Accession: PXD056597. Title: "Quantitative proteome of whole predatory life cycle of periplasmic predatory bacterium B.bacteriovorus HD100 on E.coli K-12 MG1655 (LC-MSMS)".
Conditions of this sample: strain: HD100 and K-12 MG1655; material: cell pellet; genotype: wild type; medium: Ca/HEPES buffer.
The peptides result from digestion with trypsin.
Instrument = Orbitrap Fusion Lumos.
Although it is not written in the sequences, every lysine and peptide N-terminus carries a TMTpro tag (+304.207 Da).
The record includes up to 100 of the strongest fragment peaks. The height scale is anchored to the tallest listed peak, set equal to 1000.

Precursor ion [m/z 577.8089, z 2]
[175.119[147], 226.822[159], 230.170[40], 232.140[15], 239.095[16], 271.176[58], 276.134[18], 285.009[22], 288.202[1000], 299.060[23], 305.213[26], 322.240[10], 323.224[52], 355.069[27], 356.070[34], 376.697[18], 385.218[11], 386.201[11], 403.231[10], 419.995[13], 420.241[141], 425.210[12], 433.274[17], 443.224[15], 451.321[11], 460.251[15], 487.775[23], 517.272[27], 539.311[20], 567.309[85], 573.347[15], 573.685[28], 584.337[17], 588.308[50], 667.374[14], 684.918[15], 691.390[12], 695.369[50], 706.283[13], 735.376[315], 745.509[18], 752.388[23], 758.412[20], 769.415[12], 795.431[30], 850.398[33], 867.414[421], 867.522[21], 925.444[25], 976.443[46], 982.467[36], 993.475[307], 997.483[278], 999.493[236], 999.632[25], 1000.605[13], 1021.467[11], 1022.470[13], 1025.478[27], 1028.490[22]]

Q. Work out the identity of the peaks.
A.
175.119: y1 +R
288.202: y2 +L
403.231: y3 +D
460.251: y4 +G
588.308: y5 +Q
735.376: y6 +F
420.241: b1 +D
567.309: b2 +F
695.369: b3 +Q
752.388: b4 +G
867.414: b5 +D
271.176: y2-NH3
385.218: y3-H2O
386.201: y3-NH3
443.224: y4-NH3
539.311: a2
667.374: a3
276.134: internal FQ
305.213: whole tag

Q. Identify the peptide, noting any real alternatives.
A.
* DFQGDLR (0.99)